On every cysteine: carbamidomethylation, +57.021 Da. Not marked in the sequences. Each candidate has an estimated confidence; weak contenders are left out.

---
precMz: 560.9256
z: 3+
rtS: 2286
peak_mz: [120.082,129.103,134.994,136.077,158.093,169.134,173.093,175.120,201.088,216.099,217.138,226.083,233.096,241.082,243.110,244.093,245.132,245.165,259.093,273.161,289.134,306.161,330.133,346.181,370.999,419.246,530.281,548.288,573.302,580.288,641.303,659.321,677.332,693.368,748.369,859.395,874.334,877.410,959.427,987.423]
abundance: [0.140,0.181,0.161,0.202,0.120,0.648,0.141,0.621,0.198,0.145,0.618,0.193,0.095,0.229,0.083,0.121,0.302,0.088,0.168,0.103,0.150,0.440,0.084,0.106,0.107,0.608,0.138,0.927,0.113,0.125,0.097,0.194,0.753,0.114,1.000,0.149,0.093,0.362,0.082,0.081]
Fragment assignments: 158.093 y1-NH3 | 173.093 internal EA-CO | 175.120 y1 | 201.088 internal EA | 216.099 internal SQ | 217.138 a2 | 226.083 internal NE-H2O | 233.096 internal MT | 241.082 internal EE-H2O | 243.110 internal QN | 244.093 internal NE | 245.132 b2 | 259.093 internal EE | 289.134 y2-NH3 | 306.161 y2 | 330.133 internal EEA | 346.181 b3 | 419.246 y3 | 530.281 y4-H2O | 548.288 y4 | 659.321 y5-H2O | 677.332 y5 | 748.369 y6 | 859.395 y7-H2O | 877.410 y7
Possible identities: {"IMTSQNEEAEELMR": 0.99}
Chemical formula: C67H113N19O27S2
Intensity explained: 77%
Backbone bonds with an ion: 9 of 13
Residues the ladder does not order: I1-M2, S4-E7

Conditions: Organism of origin: Homo sapiens. Fragmentation = HCD.